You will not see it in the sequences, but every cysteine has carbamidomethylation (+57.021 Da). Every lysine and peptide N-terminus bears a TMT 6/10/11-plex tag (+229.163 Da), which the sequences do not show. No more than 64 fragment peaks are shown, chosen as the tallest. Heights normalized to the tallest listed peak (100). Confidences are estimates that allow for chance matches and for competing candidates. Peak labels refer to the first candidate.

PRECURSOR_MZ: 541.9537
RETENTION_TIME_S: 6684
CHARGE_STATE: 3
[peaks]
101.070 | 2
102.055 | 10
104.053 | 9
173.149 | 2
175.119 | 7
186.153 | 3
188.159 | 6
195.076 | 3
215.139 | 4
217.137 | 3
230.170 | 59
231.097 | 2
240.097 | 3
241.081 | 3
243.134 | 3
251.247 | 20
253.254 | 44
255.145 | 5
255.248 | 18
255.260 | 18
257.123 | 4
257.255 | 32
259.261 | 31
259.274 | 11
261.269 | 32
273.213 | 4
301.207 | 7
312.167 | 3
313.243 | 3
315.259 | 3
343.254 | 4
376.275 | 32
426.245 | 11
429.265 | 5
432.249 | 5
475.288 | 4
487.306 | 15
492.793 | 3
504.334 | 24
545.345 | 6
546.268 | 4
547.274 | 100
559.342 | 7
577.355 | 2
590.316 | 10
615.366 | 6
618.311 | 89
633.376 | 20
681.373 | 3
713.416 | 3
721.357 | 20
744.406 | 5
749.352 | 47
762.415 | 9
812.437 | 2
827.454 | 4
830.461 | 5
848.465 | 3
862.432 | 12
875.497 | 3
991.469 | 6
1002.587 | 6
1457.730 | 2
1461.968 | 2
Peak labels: 101.070 (Imm-Q); 102.055 (Imm-E); 104.053 (Imm-M); 215.139 (internal LE-CO); 230.170 (cleaved tag); 243.134 (internal LE); 273.213 (a1+); 301.207 (b1+); 376.275 (y1+); 432.249 (b2+); 487.306 (y2-NH3+); 504.334 (y2+); 547.274 (b3+); 590.316 (a4+); 615.366 (y3-H2O+); 618.311 (b4+); 633.376 (y3+); 721.357 (a5+); 744.406 (y4-H2O+); 749.352 (b5+); 762.415 (y4+); 862.432 (b6+); 875.497 (y5+); 991.469 (b7+)
Candidate peptides:
#1 AMDAMLEEQK 99%
Modifications: only the fixed ones; Explained intensity: 60%; Protein match: Myosin heavy chain (MGAL_10B062845, A0A8B6EPW8); Position in protein: 1061-1070; Protein's organism: Mytilus galloprovincialis; Precursor neutral mass: 1622.839 Da; Order taken from the database: none

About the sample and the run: The sample derives from Mytilus galloprovincialis. Conditions of this sample: material: oocytes; multiplexed conditions: seawater control, DMSO 1.5 M, ethylene glycol 1.5 M, each cryoprotectant with flash freezing or monitored slow freezing; fraction: 3. The digesting enzyme was trypsin. The mass spectrometer used for acquisition was LTQ Orbitrap Elite.